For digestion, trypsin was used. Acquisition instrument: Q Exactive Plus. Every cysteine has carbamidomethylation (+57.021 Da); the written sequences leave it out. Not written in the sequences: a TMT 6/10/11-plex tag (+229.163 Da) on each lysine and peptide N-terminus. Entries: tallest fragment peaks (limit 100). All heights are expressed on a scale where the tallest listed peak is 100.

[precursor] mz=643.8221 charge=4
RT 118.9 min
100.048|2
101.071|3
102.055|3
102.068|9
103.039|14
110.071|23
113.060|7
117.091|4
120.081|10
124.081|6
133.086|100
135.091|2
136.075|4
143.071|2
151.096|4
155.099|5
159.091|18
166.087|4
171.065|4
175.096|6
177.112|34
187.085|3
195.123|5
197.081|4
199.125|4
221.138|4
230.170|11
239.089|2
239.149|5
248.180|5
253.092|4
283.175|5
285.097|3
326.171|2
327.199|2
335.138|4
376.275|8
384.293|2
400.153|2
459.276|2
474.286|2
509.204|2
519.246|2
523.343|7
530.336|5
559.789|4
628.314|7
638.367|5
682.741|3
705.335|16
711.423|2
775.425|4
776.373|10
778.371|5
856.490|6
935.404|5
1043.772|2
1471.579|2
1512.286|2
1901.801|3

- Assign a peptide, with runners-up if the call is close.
  * SWSDAIQNWHDEVHDFK (0.99)

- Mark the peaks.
  376.275 is y(1) | 523.343 is y(2) | 638.367 is y(3) | 775.425 is y(4) | 559.789 is y(7)(2+) | 628.314 is y(8)(2+) | 778.371 is y(10)(2+) | 519.246 is y(10)(3+) | 705.335 is b(4) | 776.373 is b(5) | 856.490 is y(5)-H2O | 101.071 is immonium Q | 102.055 is immonium E | 110.071 is immonium H | 120.081 is immonium F | 159.091 is immonium W | 230.170 is tag ion

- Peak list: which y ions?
  y1, y2, y3, y4, y7, y8 and y10.

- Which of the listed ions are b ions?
  b4 and b5.

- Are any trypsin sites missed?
  None.

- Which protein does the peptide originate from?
  Cysteine-rich secretory protein 3 (CRISP3, O19010), residues 108 to 124 (other genes whose proteins hold it: 1).